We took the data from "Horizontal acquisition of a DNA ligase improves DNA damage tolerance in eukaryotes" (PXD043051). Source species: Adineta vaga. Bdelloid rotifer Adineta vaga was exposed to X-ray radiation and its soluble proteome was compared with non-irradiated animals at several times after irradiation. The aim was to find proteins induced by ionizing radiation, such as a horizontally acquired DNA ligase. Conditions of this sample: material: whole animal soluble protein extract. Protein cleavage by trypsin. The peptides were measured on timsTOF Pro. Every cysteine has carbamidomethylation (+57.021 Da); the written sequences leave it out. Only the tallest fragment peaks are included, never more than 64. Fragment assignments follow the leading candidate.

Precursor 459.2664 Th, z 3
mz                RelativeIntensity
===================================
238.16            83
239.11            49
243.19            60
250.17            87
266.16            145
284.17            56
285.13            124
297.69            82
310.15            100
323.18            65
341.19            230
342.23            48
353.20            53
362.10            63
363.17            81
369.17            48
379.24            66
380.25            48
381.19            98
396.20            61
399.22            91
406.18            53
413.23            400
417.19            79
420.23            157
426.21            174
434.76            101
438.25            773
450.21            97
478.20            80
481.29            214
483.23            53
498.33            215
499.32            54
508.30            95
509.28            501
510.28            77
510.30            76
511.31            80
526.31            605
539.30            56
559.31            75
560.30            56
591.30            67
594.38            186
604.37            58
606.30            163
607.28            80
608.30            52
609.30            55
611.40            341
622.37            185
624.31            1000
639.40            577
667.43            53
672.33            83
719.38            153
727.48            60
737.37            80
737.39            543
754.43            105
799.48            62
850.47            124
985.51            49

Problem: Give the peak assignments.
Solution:
y6	624.31
y4	438.25
b4	526.31
b5	639.40
y7	737.39
y5	509.28
b3	413.23
a5	611.40
y3	341.19
b5-NH3	622.37
y6-H2O	606.30
y4-H2O	420.23
y7-H2O	719.38
b2	266.16
internal-HF	285.13
b4-H2O	508.30
a2	238.16
internal-HFII	511.31
y6-NH3	607.28
y3-H2O	323.18
b3-NH3	396.20
y2	284.17

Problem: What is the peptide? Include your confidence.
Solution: {"KHFIILDAPGHK": "99%"}

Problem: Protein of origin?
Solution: Tr-type G domain-containing protein (XAT740_LOCUS38802, A0A815S133, Adineta ricciae), residues 239 to 250; the same sequence is also encoded elsewhere (other genes: 5).

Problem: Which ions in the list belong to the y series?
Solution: y2, y3, y4, y5, y6 and y7.

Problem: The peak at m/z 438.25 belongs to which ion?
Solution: The identity of the m/z 438.25 peak is y4: the last 4 residues (PGHK), charge 1+.

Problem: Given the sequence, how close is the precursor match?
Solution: Compared with the calculated m/z (459.2663), the error amounts to +0.1 ppm.